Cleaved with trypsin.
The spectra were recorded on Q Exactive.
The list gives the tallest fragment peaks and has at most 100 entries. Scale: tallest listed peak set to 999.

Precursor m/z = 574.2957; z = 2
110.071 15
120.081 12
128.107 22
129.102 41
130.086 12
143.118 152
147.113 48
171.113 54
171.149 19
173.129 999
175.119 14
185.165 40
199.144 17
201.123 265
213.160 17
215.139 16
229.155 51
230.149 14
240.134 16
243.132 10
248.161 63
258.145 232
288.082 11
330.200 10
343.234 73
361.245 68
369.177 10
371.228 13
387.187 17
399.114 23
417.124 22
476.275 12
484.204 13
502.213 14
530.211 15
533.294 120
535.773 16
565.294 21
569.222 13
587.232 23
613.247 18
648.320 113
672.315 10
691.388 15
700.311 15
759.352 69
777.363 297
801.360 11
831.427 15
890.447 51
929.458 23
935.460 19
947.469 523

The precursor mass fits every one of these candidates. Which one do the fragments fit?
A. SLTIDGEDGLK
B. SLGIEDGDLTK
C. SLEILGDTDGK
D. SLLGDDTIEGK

Choice B, SLGIEDGDLTK.

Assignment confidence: 0.99
Labelled peaks: 147.113 is y1 +K; 248.161 is y2 +T; 361.245 is y3 +L; 476.275 is y4 +D; 533.294 is y5 +G; 648.320 is y6 +D; 777.363 is y7 +E; 890.447 is y8 +I; 947.469 is y9 +G; 201.123 is b2 +SL; 258.145 is b3 +G; 371.228 is b4 +I; 672.315 is b7 +EDG; 129.102 is y1-H2O; 130.086 is y1-NH3; 343.234 is y3-H2O; 759.352 is y7-H2O; 929.458 is y9-H2O; 240.134 is b3-H2O; 173.129 is a2; 230.149 is a3; 565.294 is p-H2O++; 143.118 is LG-CO internal; 171.113 is LG internal; 215.139 is LT internal; 243.132 is IE internal; 288.082 is DGD internal; 387.187 is GDLT internal; 417.124 is EDGD internal